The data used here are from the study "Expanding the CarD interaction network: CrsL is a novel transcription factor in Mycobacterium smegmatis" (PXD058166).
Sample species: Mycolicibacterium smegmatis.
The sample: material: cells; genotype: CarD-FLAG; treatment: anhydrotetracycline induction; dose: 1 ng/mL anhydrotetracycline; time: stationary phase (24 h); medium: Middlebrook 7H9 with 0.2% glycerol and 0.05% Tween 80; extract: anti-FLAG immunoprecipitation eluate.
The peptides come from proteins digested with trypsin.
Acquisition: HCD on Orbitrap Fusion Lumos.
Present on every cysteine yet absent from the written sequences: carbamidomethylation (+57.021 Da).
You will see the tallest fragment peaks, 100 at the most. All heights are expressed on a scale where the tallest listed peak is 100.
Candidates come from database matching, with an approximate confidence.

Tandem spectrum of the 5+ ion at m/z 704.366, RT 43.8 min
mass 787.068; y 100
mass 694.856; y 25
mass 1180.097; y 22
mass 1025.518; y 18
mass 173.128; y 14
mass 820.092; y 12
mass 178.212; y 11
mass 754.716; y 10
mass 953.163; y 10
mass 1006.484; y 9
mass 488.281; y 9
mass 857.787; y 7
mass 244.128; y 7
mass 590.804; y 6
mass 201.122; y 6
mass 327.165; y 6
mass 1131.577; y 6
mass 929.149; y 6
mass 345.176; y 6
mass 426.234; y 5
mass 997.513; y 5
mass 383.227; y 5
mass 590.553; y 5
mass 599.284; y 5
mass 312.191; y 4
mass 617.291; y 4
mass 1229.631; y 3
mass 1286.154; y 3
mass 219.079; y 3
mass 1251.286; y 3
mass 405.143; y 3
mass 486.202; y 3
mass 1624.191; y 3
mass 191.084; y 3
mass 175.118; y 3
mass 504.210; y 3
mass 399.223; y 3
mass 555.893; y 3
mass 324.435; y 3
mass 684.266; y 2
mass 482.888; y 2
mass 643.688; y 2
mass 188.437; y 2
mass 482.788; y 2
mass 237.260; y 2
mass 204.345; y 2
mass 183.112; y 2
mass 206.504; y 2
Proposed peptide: SGVTVSMADVLVPPQKQEILERHEAEADAIER (good)
Modifications: none
Molecular formula: C150H249N43O52S
Calculated mass: 3516.7882 Da
Cleavages seen: 10 of 31
Organism: Mycolicibacterium smegmatis
Measured neutral mass: 3516.794 Da
Residues the ladder does not order: S1-V3, S6-A8, D9-V10, P14-D28, A29-E31
Fragment matches: 173.128 (int. VT-CO) | 175.118 (y1+) | 183.112 (int. VT-H2O) | 191.084 (int. SM-CO) | 201.122 (int. VT) | 219.079 (int. SM) | 244.128 (b3+) | 327.165 (b4-H2O+) | 345.176 (b4+) | 399.223 (int. ADVL) | 405.143 (int. SMAD) | 426.234 (b5-H2O+) | 488.281 (y4+) | 754.716 (y19+++) | 787.068 (y20+++) | 820.092 (y21+++) | 857.787 (y22+++) | 929.149 (y24+++) | 1025.518 (y27+++) | 1131.577 (y19++) | 1180.097 (y20++) | 1229.631 (y21++)